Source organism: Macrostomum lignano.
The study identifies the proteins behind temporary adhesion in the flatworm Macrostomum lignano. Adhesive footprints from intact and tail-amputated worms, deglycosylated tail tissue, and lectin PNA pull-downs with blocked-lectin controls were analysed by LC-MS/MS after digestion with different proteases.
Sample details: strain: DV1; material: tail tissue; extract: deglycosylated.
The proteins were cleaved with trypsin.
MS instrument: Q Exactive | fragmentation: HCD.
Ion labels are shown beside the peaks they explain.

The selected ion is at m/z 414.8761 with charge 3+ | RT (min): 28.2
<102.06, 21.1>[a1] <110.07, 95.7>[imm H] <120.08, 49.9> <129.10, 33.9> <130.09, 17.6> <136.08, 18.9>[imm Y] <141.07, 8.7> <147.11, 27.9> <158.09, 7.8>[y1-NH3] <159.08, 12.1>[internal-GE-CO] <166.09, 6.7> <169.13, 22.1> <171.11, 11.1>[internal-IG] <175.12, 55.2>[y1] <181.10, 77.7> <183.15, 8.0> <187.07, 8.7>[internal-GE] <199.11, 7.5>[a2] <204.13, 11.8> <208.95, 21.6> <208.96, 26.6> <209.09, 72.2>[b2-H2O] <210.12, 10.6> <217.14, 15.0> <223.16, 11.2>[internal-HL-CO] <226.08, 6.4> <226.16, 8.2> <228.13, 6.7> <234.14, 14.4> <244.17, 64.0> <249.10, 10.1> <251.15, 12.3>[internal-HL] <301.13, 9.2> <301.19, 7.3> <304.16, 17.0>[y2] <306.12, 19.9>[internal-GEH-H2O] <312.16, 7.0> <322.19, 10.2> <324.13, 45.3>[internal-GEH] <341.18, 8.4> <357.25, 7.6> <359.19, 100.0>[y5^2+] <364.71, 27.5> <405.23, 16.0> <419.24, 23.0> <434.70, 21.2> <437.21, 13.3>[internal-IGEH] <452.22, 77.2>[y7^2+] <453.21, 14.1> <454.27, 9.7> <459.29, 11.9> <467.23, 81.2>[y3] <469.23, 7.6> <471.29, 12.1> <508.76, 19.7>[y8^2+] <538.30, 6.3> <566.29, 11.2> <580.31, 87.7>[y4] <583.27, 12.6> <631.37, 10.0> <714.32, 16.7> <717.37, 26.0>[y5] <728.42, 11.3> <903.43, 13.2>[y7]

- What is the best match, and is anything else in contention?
  EPIGEHLYER
ID confidence: 99%